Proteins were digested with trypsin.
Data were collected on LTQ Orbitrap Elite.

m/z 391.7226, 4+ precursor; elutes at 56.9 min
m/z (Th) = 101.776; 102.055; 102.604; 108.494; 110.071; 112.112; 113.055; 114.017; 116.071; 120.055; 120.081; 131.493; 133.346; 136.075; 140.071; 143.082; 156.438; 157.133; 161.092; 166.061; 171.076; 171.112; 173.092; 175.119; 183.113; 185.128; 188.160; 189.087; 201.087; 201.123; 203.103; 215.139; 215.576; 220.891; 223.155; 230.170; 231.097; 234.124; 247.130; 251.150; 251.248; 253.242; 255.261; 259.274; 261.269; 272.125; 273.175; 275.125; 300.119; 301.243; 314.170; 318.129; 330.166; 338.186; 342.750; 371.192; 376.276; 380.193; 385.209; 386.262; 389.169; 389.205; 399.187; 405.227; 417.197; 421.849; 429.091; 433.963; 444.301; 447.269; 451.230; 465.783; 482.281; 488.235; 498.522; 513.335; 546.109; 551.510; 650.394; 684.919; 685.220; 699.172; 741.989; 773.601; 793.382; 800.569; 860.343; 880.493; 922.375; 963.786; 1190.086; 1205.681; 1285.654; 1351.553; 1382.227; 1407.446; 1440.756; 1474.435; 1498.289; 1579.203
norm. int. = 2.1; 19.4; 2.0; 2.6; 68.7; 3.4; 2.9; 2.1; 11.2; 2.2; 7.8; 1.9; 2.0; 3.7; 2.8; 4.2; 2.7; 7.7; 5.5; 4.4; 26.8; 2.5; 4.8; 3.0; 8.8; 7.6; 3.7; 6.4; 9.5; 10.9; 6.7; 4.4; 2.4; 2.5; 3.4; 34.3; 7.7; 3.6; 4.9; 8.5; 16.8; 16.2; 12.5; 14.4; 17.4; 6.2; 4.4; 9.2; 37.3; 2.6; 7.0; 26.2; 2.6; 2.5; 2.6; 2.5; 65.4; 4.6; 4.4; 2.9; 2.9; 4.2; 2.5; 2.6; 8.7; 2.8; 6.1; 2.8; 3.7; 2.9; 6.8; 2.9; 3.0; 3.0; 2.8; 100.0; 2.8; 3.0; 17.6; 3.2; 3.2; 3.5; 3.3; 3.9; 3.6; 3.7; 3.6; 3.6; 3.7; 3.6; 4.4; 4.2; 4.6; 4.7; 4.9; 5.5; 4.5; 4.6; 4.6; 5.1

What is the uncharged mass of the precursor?
By the relation M = (m/z − 1.00728) × 4, M is 1562.861 Da.

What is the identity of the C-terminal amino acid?
Lysine, symbol K.

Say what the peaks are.
y1 +K[+229.1629]	376.276
y2 +H	513.335
y3 +H	650.394
y6++ +AEI	482.281
b2 +ST	189.087
b3 +E	318.129
b4 +V	417.197
b5 +A	488.235
b2-H2O	171.076
b3-H2O	300.119
b4-H2O	399.187
a2	161.092
a4	389.205
int. AL-CO	157.133
int. VA	171.112
int. AE-CO	173.092
int. AL	185.128
int. AE	201.087
int. TE-CO	203.103
int. IH-CO	223.155
int. TE	231.097
int. HH-CO	247.130
int. IH	251.150
int. HH	275.125
int. LAE	314.170
int. TEV	330.166
int. EIH	380.193
int. ALAE	385.209
int. AEIH	451.230
immonium E	102.055
immonium H	110.071
cleaved tag	230.170

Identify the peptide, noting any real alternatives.
1) STEVALAEIHHK[+229.1629] (prob. 99%)